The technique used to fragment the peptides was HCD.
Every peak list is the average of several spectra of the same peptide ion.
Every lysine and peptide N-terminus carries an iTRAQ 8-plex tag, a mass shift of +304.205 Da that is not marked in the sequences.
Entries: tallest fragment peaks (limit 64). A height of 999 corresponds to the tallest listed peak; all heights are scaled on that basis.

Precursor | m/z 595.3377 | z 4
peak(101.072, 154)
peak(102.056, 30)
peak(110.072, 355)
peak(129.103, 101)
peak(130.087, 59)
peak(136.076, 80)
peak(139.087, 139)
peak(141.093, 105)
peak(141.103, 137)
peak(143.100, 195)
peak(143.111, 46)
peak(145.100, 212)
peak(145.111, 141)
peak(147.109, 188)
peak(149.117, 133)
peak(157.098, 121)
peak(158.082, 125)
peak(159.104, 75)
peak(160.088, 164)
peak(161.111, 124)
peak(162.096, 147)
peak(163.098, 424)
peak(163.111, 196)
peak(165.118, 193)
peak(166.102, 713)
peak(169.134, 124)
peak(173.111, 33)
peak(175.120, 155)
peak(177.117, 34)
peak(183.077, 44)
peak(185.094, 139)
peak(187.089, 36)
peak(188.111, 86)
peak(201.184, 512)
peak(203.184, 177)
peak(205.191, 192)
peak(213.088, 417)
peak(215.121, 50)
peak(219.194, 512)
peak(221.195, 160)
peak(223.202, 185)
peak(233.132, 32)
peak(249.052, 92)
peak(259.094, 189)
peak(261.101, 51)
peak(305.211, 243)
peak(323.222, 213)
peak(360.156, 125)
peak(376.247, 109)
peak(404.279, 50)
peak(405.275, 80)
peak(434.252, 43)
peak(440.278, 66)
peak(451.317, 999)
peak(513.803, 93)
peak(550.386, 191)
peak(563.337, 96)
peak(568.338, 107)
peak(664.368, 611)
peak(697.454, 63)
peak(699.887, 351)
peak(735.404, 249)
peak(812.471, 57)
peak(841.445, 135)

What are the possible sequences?
SANRPPVVSDAAPDFVK (prob. 99%)

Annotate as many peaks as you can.
305.211 = intact tag, 360.156 = int. PDF, 451.317 = y1, 513.803 = b7++, 550.386 = y2, 563.337 = b8++, 664.368 = b10++, 697.454 = y3, 699.887 = b11++, 735.404 = b12++, 841.445 = b14++

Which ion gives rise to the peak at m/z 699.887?
The identity of the m/z 699.887 peak is b11++: the first 11 residues (SANRPPVVSDA), charge 2+.

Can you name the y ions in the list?
y1, y2 and y3.

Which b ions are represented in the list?
b7, b8, b10, b11, b12 and b14.